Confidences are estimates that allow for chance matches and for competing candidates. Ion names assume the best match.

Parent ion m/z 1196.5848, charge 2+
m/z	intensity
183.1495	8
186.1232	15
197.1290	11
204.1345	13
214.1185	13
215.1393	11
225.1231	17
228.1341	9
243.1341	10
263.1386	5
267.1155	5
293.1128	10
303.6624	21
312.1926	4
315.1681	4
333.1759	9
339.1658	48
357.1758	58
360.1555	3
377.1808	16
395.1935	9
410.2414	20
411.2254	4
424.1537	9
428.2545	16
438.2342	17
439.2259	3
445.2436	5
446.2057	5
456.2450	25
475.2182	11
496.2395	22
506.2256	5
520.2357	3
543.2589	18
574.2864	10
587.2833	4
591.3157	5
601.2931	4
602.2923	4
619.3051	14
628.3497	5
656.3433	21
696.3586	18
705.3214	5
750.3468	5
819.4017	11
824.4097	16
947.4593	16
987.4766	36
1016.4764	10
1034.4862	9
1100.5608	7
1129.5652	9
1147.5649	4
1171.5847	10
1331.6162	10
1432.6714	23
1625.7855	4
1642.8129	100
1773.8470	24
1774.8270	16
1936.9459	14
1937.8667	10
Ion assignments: y2+ 204.1345, y3+ 333.1759, y4+ 496.2395, y6+ 696.3586, y7+ 824.4097, y8+ 987.4766, y9+ 1100.5608, y10+ 1171.5847, y11+ 1331.6162, y12+ 1432.6714, y14+ 1642.8129, y15+ 1773.8470, b2+ 243.1341, b3+ 357.1758, b4+ 456.2450, b5+ 619.3051, b6+ 750.3468, y2-H2O+ 186.1232, y3-H2O+ 315.1681, y5-H2O+ 591.3157, y14-NH3+ 1625.7855, b2-H2O+ 225.1231, b3-H2O+ 339.1658, b4-H2O+ 438.2342, b5-H2O+ 601.2931, a2+ 215.1393, internal NV 214.1185, internal LN 228.1341, internal VY 263.1386, internal YE 293.1128, internal PIT 312.1926, internal NVY 377.1808, internal ITC[+57.0215]A 446.2057, internal PITC[+57.0215]A 543.2589, internal PITC[+57.0215]AI 656.3433
Peptide matches:
1) ELNVYMPITC[+57.0215]AIYQSIYEGK	0.99
Modified residues: carbamidomethylation on C10
Calculated mass: 2391.1491 Da
Matched intensity: 70%
Source protein: Glycerol-3-phosphate dehydrogenase [NAD(P)+] (gpsA, Q93D83)
Protein's organism: Streptococcus mutans
Neutral mass: 2391.155 Da
Stretches of unproven order: E1-L2, P7-I8, S15-I16, G19-K20

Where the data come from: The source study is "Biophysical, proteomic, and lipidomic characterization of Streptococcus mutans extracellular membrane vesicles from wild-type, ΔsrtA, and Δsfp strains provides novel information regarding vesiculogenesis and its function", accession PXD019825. This sample is of Streptococcus mutans serotype C origin. Conditions of this sample: material: cytoplasmic membrane; medium: Terleckyj defined medium; genotype: wild type. The digest was prepared with trypsin. The instrument in this experiment was Q Exactive HF.